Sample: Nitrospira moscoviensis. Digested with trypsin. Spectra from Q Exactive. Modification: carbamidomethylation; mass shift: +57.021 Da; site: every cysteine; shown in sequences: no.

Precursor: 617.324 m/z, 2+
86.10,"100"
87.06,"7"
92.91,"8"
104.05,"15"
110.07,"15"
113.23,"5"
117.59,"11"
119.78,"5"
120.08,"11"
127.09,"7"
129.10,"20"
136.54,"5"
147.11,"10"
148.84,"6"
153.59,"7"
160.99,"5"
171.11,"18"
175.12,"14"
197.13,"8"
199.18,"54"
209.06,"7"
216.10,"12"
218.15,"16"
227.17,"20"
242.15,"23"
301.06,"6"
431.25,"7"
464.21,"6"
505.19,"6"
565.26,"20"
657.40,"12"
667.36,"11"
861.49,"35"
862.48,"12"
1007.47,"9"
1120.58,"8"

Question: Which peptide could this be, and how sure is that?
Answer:
* LLNTNITMDAK | 0.90

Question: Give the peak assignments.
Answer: 86.10 = immonium L/I; 87.06 = immonium N; 104.05 = immonium M; 129.10 = y1-H2O; 147.11 = y1; 199.18 = a2; 216.10 = int NT; 218.15 = y2; 227.17 = b2; 464.21 = y4; 565.26 = y5; 1007.47 = y9; 1120.58 = y10

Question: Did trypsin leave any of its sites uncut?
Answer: Zero.